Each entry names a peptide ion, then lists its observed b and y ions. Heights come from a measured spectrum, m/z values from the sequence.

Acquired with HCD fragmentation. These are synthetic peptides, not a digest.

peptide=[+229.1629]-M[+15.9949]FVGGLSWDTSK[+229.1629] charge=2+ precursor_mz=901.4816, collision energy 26
376.28 | 260 (y1); 377.21 | 230 (b1);
463.31 | 70 (y2); 524.27 | 160 (b2);
564.36 | 999 (y3); 623.34 | 400 (b3);
679.38 | 160 (y4); 680.36 | 120 (b4);
850.47 | 240 (b6); 865.46 | 230 (y5);
937.50 | 90 (b7); 952.49 | 320 (y6);
1065.58 | 50 (y7); 1122.60 | 160 (y8);
1179.62 | 430 (y9); 1238.61 | 430 (b9);
1278.69 | 180 (y10); 1425.76 | 230 (y11)

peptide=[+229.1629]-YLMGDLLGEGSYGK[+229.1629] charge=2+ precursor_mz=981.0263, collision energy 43
376.28 | 200 (y1); 393.23 | 999 (b1);
433.30 | 290 (y2); 506.32 | 579 (b2);
596.36 | 150 (y3); 637.36 | 200 (b3);
683.39 | 70 (y4); 694.38 | 60 (b4);
740.41 | 210 (y5); 809.41 | 819 (b5);
869.46 | 60 (y6); 922.49 | 150 (b6);
926.48 | 190 (y7); 1035.57 | 60 (b7);
1039.56 | 70 (y8); 1092.60 | 50 (b8);
1152.65 | 60 (y9); 1221.64 | 30 (b9);
1324.69 | 30 (y11)

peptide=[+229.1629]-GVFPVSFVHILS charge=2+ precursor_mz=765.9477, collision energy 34
110.07 | 789 (immonium H); 287.19 | 10 (b1);
386.26 | 60 (b2); 469.28 | 110 (y4);
533.33 | 180 (b3); 600.34 | 999 (b9++);
656.88 | 230 (b10++); 713.43 | 70 (b11++);
729.45 | 110 (b5); 816.48 | 200 (b6);
963.55 | 340 (b7); 1062.62 | 699 (b8)

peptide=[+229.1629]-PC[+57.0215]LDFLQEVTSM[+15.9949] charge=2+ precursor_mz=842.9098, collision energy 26
166.05 | 599 (y1); 253.09 | 999 (y2);
354.13 | 859 (y3); 453.20 | 140 (y4);
582.24 | 70 (y5); 710.30 | 70 (y6);
715.36 | 140 (b4); 862.43 | 310 (b5);
975.52 | 440 (b6); 1103.58 | 310 (b7);
1232.62 | 420 (b8); 1331.69 | 589 (b9);
1432.73 | 240 (b10)

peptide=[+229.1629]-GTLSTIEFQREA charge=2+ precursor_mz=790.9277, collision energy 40
287.19 | 80 (b1); 375.20 | 230 (y3);
501.32 | 280 (b3); 503.26 | 100 (y4);
588.36 | 340 (b4); 650.33 | 629 (y5);
681.88 | 180 (b10++); 689.40 | 999 (b5);
779.37 | 110 (y6); 802.49 | 539 (b6);
892.45 | 180 (y7); 931.53 | 919 (b7);
993.50 | 170 (y8); 1078.60 | 110 (b8);
1080.53 | 140 (y9)

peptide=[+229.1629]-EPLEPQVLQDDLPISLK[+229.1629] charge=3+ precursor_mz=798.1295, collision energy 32
359.21 | 69 (b1); 376.28 | 207 (y1);
393.77 | 172 (y5++); 450.31 | 11 (y6++);
489.36 | 126 (y2); 569.35 | 80 (b3);
576.39 | 356 (y3); 689.48 | 69 (y4);
698.39 | 678 (b4); 786.53 | 999 (y5);
899.61 | 57 (y6); 923.50 | 264 (b6);
1014.64 | 69 (y7); 1022.57 | 310 (b7);
1129.67 | 92 (y8); 1135.66 | 138 (b8);
1257.73 | 80 (y9); 1263.71 | 11 (b9);
1370.81 | 23 (y10); 1493.77 | 92 (b11);
1606.85 | 80 (b12)

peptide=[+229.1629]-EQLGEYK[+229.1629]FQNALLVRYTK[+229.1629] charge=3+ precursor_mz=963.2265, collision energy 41
359.21 | 999 (b1); 376.28 | 769 (y1);
477.32 | 240 (y2); 487.27 | 959 (b2);
600.36 | 290 (b3); 640.39 | 390 (y3);
653.87 | 220 (b7++); 657.38 | 220 (b4);
727.41 | 60 (b8++); 786.42 | 380 (b5);
791.47 | 140 (y11++); 796.49 | 130 (y4);
848.46 | 190 (b10++); 883.98 | 140 (b11++);
940.52 | 140 (b12++); 949.48 | 130 (b6);
970.10 | 90 (y12++); 1144.66 | 80 (y15++);
1192.76 | 80 (y8); 1256.70 | 70 (b17++);
1265.23 | 90 (y17++); 1306.80 | 100 (y9)